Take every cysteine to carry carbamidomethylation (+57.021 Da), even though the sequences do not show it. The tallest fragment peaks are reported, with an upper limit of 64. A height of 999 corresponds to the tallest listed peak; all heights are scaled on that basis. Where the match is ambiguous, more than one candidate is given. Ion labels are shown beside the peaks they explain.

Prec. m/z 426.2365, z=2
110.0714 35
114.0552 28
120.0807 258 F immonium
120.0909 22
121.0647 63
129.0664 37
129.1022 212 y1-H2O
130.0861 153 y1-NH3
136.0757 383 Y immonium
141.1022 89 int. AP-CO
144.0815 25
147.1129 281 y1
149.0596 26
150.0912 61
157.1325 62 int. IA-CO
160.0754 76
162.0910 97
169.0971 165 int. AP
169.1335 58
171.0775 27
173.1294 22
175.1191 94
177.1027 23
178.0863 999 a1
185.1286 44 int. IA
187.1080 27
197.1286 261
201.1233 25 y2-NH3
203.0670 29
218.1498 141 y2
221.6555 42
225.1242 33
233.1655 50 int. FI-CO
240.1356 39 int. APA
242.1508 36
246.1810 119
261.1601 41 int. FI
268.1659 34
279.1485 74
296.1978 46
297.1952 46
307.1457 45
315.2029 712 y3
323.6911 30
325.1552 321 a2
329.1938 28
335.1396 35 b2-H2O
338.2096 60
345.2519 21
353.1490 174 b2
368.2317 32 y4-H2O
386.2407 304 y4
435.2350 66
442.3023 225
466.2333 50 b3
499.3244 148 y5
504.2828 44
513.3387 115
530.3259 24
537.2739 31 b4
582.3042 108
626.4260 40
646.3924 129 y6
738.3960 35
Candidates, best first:
1. [Acetyl]-YFIAPAK	probable, 85%
2. other	outside chance, 15%
Modified residues: acetylation on the N-terminus; Chemical formula: C43H62N8O10; Mass error: -0.5 ppm; Matched intensity: 68%; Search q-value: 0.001; From protein: Laminin subunit gamma-1 (LAMC1, P11047); Location: 558-564; Stretches of unproven order: none

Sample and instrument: Sample origin: Homo sapiens. Recorded for this sample: material: integrin adhesion complexes from keratinocytes; time: 72 h culture; extract: DTBP-crosslinked integrin adhesion complex isolation, in-gel trypsin digestion. Enzyme: trypsin. Spectra were acquired on Q Exactive HF.